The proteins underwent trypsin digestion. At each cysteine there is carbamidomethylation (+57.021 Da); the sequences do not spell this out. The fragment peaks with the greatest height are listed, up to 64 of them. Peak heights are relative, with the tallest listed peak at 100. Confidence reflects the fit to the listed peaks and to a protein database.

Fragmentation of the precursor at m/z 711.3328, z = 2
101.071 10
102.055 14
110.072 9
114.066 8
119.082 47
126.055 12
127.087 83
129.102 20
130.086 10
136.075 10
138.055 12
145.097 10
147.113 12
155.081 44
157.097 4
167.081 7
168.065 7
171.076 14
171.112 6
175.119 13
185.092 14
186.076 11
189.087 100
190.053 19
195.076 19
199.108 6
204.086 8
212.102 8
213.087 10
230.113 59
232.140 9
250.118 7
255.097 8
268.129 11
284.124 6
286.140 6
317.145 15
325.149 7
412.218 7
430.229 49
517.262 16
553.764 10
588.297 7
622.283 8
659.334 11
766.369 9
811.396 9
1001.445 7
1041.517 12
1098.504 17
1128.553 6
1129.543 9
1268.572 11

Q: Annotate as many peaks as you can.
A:
147.113,y1
430.229,y4
517.262,y5
588.297,y6
659.334,y7
230.113,b2
317.145,b3
129.102,y1-H2O
130.086,y1-NH3
412.218,y4-H2O
1041.517,y11-CH4SO
1128.553,y12-CH4SO
212.102,b2-H2O
213.087,b2-NH3
268.129,internal-SPT-H2O
284.124,internal-PGE
286.140,internal-SPT
101.071,Q immonium
102.055,E immonium

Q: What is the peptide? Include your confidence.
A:
1) TQSPTTM[Oxidation]AASPGEK (prob. 99%)

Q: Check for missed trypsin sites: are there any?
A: None.

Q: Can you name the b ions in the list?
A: b2 and b3.